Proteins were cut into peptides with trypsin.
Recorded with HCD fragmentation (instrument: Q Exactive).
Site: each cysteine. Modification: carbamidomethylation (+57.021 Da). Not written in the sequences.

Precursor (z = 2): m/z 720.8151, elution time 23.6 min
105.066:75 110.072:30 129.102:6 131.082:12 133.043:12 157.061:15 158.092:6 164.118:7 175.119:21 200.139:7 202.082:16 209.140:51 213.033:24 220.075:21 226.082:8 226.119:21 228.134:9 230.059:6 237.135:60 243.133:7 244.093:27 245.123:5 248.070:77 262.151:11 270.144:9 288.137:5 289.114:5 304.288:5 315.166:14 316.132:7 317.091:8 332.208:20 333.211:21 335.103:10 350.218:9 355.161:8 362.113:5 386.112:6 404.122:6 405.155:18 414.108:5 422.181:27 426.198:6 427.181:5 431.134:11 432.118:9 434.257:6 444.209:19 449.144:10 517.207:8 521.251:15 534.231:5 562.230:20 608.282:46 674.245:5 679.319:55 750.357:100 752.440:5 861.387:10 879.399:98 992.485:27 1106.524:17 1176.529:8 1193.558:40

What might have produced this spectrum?
1. SCSNLEAASVCSR: very high

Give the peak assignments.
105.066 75 unassigned
110.072 30 unassigned
129.102 6 unassigned
131.082 12 unassigned
133.043 12 imm(C(cam))
157.061 15 unassigned
158.092 6 y1-NH3
164.118 7 unassigned
175.119 21 y1
200.139 7 NL-CO internal
202.082 16 SN internal
209.140 51 unassigned
213.033 24 unassigned
220.075 21 a2
226.082 8 unassigned
226.119 21 unassigned
228.134 9 NL internal
230.059 6 b2-H2O
237.135 60 unassigned
243.133 7 LE internal
244.093 27 unassigned
245.123 5 y2-NH3
248.070 77 b2
262.151 11 y2
270.144 9 unassigned
288.137 5 unassigned
289.114 5 unassigned
304.288 5 unassigned
315.166 14 SNL internal
316.132 7 unassigned
317.091 8 b3-H2O
332.208 20 unassigned
333.211 21 unassigned
335.103 10 b3
350.218 9 unassigned
355.161 8 unassigned
362.113 5 CSN internal
386.112 6 unassigned
404.122 6 unassigned
405.155 18 y3-NH3
414.108 5 unassigned
422.181 27 y3
426.198 6 unassigned
427.181 5 unassigned
431.134 11 b4-H2O
432.118 9 b4-NH3
434.257 6 unassigned
444.209 19 SNLE internal
449.144 10 b4
517.207 8 unassigned
521.251 15 y4
534.231 5 a5
562.230 20 b5
608.282 46 y5
674.245 5 b6-NH3
679.319 55 y6
750.357 100 y7
752.440 5 unassigned
861.387 10 y8-H2O
879.399 98 y8
992.485 27 y9
1106.524 17 y10
1176.529 8 y11-NH3
1193.558 40 y11

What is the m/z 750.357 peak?
The signal at m/z 750.357 is annotated y7: the last 7 residues (AASVCSR), charge 1+.